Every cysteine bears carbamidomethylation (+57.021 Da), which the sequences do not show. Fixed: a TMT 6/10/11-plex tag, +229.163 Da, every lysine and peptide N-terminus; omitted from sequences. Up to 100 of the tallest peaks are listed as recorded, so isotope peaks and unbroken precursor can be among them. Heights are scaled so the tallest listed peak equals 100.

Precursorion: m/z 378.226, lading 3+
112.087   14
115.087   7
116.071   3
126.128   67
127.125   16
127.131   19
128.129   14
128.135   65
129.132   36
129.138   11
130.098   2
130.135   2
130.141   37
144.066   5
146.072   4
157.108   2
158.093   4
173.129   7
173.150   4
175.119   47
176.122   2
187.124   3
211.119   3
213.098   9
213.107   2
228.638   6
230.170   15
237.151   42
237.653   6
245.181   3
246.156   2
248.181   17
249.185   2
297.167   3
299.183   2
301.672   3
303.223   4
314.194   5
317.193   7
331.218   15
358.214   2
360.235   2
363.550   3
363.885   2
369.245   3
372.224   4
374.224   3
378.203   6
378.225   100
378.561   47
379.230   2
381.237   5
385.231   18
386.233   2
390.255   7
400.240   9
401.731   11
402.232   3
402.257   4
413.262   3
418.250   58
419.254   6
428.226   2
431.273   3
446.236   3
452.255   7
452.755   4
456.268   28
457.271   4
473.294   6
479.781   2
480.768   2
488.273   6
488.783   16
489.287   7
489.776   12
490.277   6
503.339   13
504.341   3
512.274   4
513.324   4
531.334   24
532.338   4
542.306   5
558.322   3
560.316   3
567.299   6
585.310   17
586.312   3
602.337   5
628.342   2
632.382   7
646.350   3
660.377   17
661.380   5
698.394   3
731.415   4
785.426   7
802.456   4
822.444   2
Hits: {"TSLEAARR": 0.99}
Modified residues: only the fixed ones | Formula: C44[13C]4H86N15[15N]O15 | Calculated monoisotopic mass: 1131.6563 Da | Intensity explained: 81% | Observed mass: 1131.656 Da | Order taken from the database: none
Peak annotations:
- 112.087: imm R-NH3
- 126.128: reporter ion
- 127.125: reporter ion
- 127.131: reporter ion
- 128.129: reporter ion
- 128.135: reporter ion
- 129.132: reporter ion
- 129.138: reporter ion
- 130.135: reporter ion
- 130.141: reporter ion
- 157.108: y1-H2O
- 158.093: y1-NH3
- 175.119: y1
- 176.122: y1 13C
- 228.638: y4-NH3++
- 230.170: intact tag
- 237.151: y4++
- 237.653: y4++ 13C
- 299.183: int. AAR
- 301.672: y5++
- 303.223: a1
- 314.194: y2-NH3
- 331.218: b1
- 358.214: y6++
- 372.224: parent-H2O+++
- 378.225: parent+++
- 378.561: parent+++ 13C
- 385.231: y3-NH3
- 386.233: y3-NH3 13C
- 390.255: a2
- 400.240: b2-H2O
- 401.731: y7++
- 402.232: y7++ 13C
- 402.257: y3
- 418.250: b2
- 419.254: b2 13C
- 428.226: int. EAAR
- 456.268: y4-NH3
- 457.271: y4-NH3 13C
- 473.294: y4
- 479.781: b7++
- 503.339: a3
- 504.341: a3 13C
- 513.324: b3-H2O
- 531.334: b3
- 532.338: b3 13C
- 585.310: y5-NH3
- 586.312: y5-NH3 13C
- 602.337: y5
- 632.382: a4
- 660.377: b4
- 661.380: b4 13C
- 698.394: y6-NH3
- 731.415: b5
- 785.426: y7-NH3
- 802.456: b6

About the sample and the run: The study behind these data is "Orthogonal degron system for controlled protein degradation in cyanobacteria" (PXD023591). The sample was obtained from Synechococcus elongatus PCC 7942 = FACHB-805. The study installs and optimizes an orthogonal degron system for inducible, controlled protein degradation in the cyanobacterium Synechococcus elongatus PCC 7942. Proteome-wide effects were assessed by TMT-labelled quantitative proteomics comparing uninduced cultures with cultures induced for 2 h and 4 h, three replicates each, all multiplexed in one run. Sample details: strain: PCC 7942; method: TMT labelling, nanoLC-MS/MS Q Exactive HF-X, HCD DDA; mixed conditions: uninduced, 2 h induced, 4 h induced degron system (3 replicates each). For digestion, trypsin was used.